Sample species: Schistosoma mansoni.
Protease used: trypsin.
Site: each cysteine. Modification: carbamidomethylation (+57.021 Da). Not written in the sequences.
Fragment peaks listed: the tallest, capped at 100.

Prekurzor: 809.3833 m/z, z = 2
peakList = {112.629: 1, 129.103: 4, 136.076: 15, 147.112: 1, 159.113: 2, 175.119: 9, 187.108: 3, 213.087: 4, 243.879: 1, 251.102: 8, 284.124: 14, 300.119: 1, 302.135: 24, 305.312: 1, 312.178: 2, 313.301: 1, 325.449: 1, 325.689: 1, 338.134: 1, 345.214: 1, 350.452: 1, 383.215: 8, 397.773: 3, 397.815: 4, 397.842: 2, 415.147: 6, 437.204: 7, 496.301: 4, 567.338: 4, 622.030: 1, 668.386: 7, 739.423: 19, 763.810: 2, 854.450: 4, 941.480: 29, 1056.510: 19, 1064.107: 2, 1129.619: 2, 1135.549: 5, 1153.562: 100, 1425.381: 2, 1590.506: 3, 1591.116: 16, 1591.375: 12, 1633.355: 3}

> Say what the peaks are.
y1 175.119 | y2 312.178 | y3 383.215 | y4 496.301 | y5 567.338 | y6 668.386 | y7 739.423 | y8 854.450 | y9 941.480 | y10 1056.510 | y11 1153.562 | b2 187.108 | b3 302.135 | y11-H2O 1135.549 | b3-H2O 284.124 | a2 159.113 | internal-PD 213.087 | internal-PDS 300.119 | internal-PDSD 415.147 | Y immonium 136.076

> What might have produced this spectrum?
VSDYPDSDATAIAHR (high)